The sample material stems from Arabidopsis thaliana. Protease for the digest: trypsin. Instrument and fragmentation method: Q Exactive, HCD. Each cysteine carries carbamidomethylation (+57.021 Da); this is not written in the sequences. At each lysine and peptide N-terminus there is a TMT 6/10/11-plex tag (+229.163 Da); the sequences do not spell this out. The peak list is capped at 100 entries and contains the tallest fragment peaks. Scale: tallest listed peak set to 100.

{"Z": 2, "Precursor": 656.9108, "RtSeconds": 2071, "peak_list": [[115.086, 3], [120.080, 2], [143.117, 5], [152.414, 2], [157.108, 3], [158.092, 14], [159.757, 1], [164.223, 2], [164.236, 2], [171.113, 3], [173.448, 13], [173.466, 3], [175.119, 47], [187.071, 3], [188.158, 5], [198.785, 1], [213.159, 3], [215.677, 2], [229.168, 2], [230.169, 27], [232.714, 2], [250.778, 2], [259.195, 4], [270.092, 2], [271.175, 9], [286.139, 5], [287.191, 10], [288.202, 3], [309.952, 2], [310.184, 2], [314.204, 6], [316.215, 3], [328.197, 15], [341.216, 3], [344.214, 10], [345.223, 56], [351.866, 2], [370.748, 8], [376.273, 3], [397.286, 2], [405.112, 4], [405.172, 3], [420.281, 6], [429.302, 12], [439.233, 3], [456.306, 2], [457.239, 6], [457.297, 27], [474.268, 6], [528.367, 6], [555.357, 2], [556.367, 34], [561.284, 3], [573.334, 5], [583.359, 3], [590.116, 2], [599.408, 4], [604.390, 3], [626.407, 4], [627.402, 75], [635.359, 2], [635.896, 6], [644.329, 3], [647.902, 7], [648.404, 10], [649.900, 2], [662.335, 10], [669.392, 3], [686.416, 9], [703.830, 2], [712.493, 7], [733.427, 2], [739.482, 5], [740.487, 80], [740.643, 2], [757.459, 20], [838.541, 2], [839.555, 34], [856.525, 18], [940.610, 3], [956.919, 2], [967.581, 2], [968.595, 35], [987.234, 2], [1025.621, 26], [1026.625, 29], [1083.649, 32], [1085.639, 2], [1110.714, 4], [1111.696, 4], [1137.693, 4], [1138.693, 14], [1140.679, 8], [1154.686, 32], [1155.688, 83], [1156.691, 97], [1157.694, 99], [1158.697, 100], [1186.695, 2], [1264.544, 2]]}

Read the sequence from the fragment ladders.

From precursor m/z 656.9108 and charge 2+, the neutral mass comes to 1311.807 Da.

y ions, from the C-terminus, starting at water plus a proton (19.018):
y1 175.119: +156.101 = R
y2 288.202: +113.083 = L/I
y3 345.223: +57.021 = G
y4 474.268: +129.045 = E
y5 573.334: +99.066 = V
y6 686.416: +113.082 = L/I
y7 757.459: +71.043 = A
y8 856.525: +99.066 = V
y10 1026.625: +170.100 = possibly A + V, or G + L/I
Taking the last y ion from MH+ leaves 286.19 = G with the terminal +229.16

b ions: N-terminus first, starting mass one proton (1.007):
b1 287.191: +286.184 = G with the terminal +229.16
b2 344.214: +57.023 = G
b3 457.297: +113.083 = L/I
b4 556.367: +99.070 = V
b5 627.402: +71.035 = A
b6 740.487: +113.085 = L/I
b7 839.555: +99.068 = V
b8 968.595: +129.040 = E
b9 1025.621: +57.026 = G
b10 1138.693: +113.072 = L/I
The whole peptide (MH+ - H2O) lies 156.11 above the last b ion, matching R

The peptide GGLVALVEGLR is the match, with a theoretical mass of 1311.808 Da. The masses do not tell L from I, so that choice is not read from the ladders.

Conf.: 99%
Peak annotations: 175.119 (y1) | 288.202 (y2) | 345.223 (y3) | 474.268 (y4) | 573.334 (y5) | 686.416 (y6) | 757.459 (y7) | 856.525 (y8) | 1026.625 (y10) | 287.191 (b1) | 344.214 (b2) | 457.297 (b3) | 556.367 (b4) | 627.402 (b5) | 740.487 (b6) | 839.555 (b7) | 968.595 (b8) | 1025.621 (b9) | 1138.693 (b10) | 157.108 (y1-H2O) | 158.092 (y1-NH3) | 271.175 (y2-NH3) | 328.197 (y3-NH3) | 457.239 (y4-NH3) | 669.392 (y6-NH3) | 259.195 (a1) | 316.215 (a2) | 429.302 (a3) | 528.367 (a4) | 599.408 (a5) | 712.493 (a6) | 1110.714 (a10) | 647.902 (p-H2O++) | 648.404 (p-NH3++) | 143.117 (int(GL-CO)) | 171.113 (int(GL)) | 187.071 (int(EG)) | 213.159 (int(LV)) | 286.139 (int(VEG)) | 341.216 (int(GLVA)) | 230.169 (whole tag)